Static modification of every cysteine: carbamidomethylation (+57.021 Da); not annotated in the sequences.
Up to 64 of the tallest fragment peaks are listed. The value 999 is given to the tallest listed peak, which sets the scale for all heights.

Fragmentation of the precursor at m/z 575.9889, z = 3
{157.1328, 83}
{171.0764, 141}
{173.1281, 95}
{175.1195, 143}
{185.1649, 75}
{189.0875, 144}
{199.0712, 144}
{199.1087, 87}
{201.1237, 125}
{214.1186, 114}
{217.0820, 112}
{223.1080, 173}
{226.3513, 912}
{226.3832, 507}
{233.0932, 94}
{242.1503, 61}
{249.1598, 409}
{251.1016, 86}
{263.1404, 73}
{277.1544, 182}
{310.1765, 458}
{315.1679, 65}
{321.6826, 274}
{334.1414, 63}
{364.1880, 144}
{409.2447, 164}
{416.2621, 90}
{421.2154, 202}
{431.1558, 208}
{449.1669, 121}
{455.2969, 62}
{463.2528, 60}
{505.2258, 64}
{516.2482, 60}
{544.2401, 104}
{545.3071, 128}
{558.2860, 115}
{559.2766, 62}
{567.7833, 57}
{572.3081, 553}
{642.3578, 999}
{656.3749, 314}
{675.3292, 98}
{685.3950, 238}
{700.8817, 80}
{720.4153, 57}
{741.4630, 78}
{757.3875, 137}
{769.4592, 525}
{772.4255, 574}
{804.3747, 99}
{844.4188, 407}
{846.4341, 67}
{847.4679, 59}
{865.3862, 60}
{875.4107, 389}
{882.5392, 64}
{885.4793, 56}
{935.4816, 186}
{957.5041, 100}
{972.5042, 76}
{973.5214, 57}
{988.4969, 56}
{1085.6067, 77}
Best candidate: KAAALSGGLLSDPELQR
P(correct): 0.99
Theoretical neutral mass: 1724.9421 Da
Species: Homo sapiens
Measured neutral mass: 1724.945 Da
Order not fixed by the main ion series: K1-L5, S6-G8, L15-Q16
Ion assignments:
- 175.1195: y1
- 214.1186: internal AAA
- 315.1679: internal LSGG
- 321.6826: y5++
- 416.2621: y3
- 455.2969: b5
- 545.3071: y4
- 642.3578: y5
- 656.3749: b8
- 741.4630: a9
- 757.3875: y6
- 769.4592: b9
- 844.4188: y7
- 882.5392: b10
- 957.5041: y8

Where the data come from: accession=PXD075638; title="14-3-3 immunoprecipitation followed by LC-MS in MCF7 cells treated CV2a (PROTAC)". The sample was prepared from Homo sapiens. Sample details: strain: MCF7; material: cells; extract: pan-14-3-3 immunoprecipitation. For digestion, trypsin was used. Spectra from Orbitrap Exploris 480, fragmentation method HCD.